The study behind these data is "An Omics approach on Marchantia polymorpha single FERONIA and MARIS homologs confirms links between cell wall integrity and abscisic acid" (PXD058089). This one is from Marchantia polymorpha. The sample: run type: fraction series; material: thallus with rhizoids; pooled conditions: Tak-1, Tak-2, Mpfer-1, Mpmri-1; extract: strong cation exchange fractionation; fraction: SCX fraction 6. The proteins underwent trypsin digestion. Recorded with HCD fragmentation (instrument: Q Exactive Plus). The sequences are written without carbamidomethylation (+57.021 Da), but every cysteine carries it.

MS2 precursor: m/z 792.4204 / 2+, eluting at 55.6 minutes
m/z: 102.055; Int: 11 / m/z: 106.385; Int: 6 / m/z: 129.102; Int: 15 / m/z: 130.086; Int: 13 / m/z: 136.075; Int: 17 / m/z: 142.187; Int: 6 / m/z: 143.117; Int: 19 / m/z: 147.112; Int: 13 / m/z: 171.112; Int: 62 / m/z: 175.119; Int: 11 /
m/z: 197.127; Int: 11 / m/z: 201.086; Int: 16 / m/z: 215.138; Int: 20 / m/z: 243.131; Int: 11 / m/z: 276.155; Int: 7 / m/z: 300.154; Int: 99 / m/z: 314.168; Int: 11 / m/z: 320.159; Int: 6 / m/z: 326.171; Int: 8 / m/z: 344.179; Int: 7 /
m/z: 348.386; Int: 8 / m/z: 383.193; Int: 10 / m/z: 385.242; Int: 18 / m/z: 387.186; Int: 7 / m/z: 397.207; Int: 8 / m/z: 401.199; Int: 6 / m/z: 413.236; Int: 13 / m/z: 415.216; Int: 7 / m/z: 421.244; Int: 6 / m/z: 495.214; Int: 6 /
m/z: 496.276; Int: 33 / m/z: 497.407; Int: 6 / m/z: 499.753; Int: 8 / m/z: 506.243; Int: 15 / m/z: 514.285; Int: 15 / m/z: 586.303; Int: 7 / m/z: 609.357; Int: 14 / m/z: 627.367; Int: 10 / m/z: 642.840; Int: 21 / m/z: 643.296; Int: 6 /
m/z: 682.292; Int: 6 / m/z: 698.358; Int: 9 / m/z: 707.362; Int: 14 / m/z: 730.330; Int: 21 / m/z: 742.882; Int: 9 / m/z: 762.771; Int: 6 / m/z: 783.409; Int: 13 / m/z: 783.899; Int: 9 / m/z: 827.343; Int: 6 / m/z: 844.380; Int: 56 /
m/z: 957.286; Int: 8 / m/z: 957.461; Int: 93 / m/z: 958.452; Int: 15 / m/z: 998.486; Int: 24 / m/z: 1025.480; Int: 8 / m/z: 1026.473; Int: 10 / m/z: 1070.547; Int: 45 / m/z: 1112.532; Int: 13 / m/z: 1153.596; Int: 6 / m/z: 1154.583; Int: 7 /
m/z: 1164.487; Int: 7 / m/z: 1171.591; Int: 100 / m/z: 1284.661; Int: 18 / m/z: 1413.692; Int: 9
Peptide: VAEITILNSHTEEK
Match probability: 0.99
Share of listed intensity explained: 80%
Measured neutral mass: 1582.826 Da
Residues the ladder does not order: T11-E12
Peaks accounted for: 102.055 imm. E, 129.102 y1-H2O, 130.086 y1-NH3, 143.117 a2, 147.112 y1, 171.112 b2, 197.127 IT-H2O internal, 201.086 AE internal, 215.138 IT internal, 243.131 EI internal, 276.155 y2, 300.154 b3, 314.168 AEI internal, 326.171 EIT-H2O internal, 344.179 EIT internal, 385.242 a4, 387.186 y3-H2O, 413.236 b4, 415.216 AEIT internal, 496.276 b5-H2O, 506.243 y4, 514.285 b5, 586.303 y10++, 609.357 b6-H2O, 627.367 b6, 642.840 y11++, 643.296 y5, 698.358 y12-H2O++, 707.362 y12++, 730.330 y6, 742.882 y13++, 783.409 precursor-H2O++, 783.899 precursor-NH3++, 827.343 y7-NH3, 844.380 y7, 957.461 y8, 1070.547 y9, 1171.591 y10, 1284.661 y11